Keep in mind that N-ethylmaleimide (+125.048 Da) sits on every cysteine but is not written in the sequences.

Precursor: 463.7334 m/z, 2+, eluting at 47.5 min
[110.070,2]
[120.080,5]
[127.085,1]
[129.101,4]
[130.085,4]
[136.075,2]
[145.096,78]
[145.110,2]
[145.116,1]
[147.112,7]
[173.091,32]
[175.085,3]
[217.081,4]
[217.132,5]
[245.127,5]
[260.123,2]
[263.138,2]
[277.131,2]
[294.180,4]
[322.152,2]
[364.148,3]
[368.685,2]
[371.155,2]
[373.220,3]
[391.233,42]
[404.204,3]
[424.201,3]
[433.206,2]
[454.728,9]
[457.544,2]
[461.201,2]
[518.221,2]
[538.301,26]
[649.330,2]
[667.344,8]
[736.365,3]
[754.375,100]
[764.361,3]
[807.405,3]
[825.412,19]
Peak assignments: 754.375 (y6) | 145.096 (a2) | 391.233 (y3) | 173.091 (b2) | 538.301 (y4) | 825.412 (y7) | 454.728 (parent-H2O^2+) | 667.344 (y5) | 147.112 (y1) | 245.127 (int(FP)) | 217.132 (int(FP-CO)) | 120.080 (imm(F)) | 294.180 (y2) | 129.101 (y1-H2O) | 217.081 (int(SE)) | 130.085 (y1-NH3) | 736.365 (y6-H2O) | 404.204 (y7-H2O^2+) | 807.405 (y7-H2O) | 364.148 (int(SEF)) | 373.220 (y3-H2O) | 260.123 (b3) | 649.330 (y5-H2O) | 371.155 (b4-H2O) | 461.201 (int(SEFP)) | 368.685 (y6-H2O^2+) | 518.221 (b5-H2O)
Proposed peptides:
#1 TASEFPFK (0.99)
Molecular formula: C44H63N9O13; Monoisotopic mass: 925.4545 Da; Precursor mass error: -2.5 ppm; Cleavages seen: 7 of 7; Measured neutral mass: 925.452 Da; Order not shown by the fragments: none

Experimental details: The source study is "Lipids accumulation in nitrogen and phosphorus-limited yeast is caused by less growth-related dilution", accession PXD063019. The study's record names Yarrowia lipolytica and Rhodotorula toruloides. Sample details: strain: IFO0880; material: cells; method: label-free data-dependent acquisition, Orbitrap Fusion Lumos. Enzymatic digestion was performed using trypsin. Peptide fragmentation: HCD.